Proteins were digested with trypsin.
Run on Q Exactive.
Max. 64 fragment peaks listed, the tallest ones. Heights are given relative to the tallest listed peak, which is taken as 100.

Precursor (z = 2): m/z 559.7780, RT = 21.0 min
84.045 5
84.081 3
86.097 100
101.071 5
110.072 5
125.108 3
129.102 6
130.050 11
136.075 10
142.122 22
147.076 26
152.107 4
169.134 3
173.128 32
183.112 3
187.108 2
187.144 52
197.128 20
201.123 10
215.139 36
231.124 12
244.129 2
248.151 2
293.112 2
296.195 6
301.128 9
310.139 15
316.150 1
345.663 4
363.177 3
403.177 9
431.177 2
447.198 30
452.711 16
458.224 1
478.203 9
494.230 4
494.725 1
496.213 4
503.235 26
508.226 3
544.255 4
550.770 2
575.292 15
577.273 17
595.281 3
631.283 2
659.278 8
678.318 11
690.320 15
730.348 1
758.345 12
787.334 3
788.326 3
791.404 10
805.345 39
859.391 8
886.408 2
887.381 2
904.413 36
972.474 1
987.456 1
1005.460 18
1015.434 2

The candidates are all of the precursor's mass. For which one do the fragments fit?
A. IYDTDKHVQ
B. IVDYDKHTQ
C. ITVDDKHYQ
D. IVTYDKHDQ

ITVDDKHYQ, choice C.

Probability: 0.99
Labelled peaks:
84.045: immonium Q-NH3
84.081: immonium K-NH3
86.097: immonium L/I
101.071: immonium Q
110.072: immonium H
130.050: y(1)-NH3
136.075: immonium Y
147.076: y(1)
173.128: int. TV-CO
183.112: int. TV-H2O
187.144: a(2)
197.128: b(2)-H2O
201.123: int. TV
215.139: b(2)
244.129: int. DK
293.112: y(2)-NH3
296.195: b(3)-H2O
301.128: int. HY
310.139: y(2)
316.150: int. TVD
345.663: y(5)++
403.177: y(6)++
431.177: int. TVDD
447.198: y(3)
452.711: y(7)++
458.224: int. VDDK
494.230: y(8)-H2O++
494.725: y(8)-NH3++
496.213: int. DDKH
503.235: y(8)++
544.255: b(5)
550.770: precursor-H2O++
575.292: y(4)
690.320: y(5)
787.334: y(6)-H2O
788.326: y(6)-NH3
791.404: b(7)-H2O
805.345: y(6)
886.408: y(7)-H2O
887.381: y(7)-NH3
904.413: y(7)
972.474: b(8)
987.456: y(8)-H2O
1005.460: y(8)